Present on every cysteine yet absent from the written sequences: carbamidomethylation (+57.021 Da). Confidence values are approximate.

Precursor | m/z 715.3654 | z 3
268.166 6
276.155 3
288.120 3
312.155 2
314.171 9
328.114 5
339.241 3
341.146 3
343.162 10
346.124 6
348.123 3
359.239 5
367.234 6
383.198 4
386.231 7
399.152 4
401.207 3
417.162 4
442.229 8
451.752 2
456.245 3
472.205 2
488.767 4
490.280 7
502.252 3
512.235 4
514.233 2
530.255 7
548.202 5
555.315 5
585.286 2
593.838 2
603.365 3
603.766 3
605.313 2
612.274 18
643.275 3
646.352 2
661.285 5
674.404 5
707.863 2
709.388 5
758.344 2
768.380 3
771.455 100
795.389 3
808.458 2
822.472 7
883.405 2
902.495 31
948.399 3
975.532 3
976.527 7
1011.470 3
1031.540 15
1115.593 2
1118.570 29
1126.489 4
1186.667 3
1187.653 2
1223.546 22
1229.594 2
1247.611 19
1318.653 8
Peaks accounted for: 276.155 is y2 | 605.313 is y5 | 768.380 is y6 | 883.405 is y7 | 1011.470 is y8 | 1126.489 is y9 | 1223.546 is y10 | 612.274 is y10^2 | 795.389 is y14^2 | 343.162 is b3 | 442.229 is b4 | 555.315 is b5 | 709.388 is b7 | 822.472 is b8 | 603.766 is y10-NH3^2 | 268.166 is int IPG | 312.155 is int VPD | 341.146 is int PDQ | 367.234 is int VIPG | 456.245 is int DQVI
Interpretation: VDQVIPGLVPDQDYTLDEK (confident)
Elemental formula: C95H150N22O34
Monoisotopic mass: 2143.0685 Da
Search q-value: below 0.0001
Source protein: Protein translocase subunit SecA (secA, Q1D1H8)
Protein positions: 239-257
Species: Myxococcus xanthus
Precursor neutral mass: 2143.074 Da
Order not fixed by the main ion series: V1-Q3, P6-G7, T15-D17, E18-K19

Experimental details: The specimen is from Myxococcus xanthus DK 1622. Recorded for this sample: strain: DK1622 background; material: cells. The protease used was trypsin. Note that the data were acquired on Orbitrap Exploris 480 with HCD fragmentation.